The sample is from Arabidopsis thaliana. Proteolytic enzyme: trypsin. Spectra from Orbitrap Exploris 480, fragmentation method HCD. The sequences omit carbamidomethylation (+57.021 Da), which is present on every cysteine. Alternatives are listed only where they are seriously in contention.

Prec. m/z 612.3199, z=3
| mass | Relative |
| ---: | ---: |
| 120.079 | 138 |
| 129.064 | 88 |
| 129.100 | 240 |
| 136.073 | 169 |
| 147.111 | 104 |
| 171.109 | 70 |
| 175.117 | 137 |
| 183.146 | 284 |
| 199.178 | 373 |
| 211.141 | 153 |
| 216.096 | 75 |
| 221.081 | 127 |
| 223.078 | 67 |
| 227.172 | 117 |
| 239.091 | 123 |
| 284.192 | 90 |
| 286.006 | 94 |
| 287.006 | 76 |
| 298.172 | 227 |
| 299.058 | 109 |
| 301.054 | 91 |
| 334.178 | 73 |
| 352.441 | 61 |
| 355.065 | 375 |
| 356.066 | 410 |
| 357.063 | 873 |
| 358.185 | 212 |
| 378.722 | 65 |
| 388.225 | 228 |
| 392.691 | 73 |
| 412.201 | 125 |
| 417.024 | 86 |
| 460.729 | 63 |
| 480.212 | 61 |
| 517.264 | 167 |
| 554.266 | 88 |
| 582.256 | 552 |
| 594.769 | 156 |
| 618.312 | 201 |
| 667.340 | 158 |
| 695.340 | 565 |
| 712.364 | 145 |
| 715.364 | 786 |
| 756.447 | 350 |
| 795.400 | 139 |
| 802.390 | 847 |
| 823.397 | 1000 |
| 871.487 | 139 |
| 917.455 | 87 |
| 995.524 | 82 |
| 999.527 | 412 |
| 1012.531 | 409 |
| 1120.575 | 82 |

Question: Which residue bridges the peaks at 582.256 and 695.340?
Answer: The gap is 113.084, which matches leucine or isoleucine (L/I), residue mass 113.084.

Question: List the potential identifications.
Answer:
1. DRFYIQPLSPTEAAAR [0.99]

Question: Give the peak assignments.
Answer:
120.079 imm(F)
136.073 imm(Y)
175.117 y(1)
183.146 int(PL-CO)
211.141 int(PL)
298.172 int(PLS)
358.185 y(7)++
388.225 y(4)
392.691 y(8)-H2O++
412.201 b(6)++
460.729 b(7)++
517.264 y(5)
554.266 a(4)
582.256 b(4)
618.312 y(6)
695.340 b(5)
715.364 y(7)
795.400 b(14)++
802.390 y(8)
823.397 b(6)
1012.531 y(10)
1120.575 b(9)

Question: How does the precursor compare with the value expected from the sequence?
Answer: +0.3 ppm, based on a calculated m/z of 612.3197.

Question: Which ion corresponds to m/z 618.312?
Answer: Peak m/z 618.312 -> y(6): the last 6 residues (TEAAAR), charge 1+.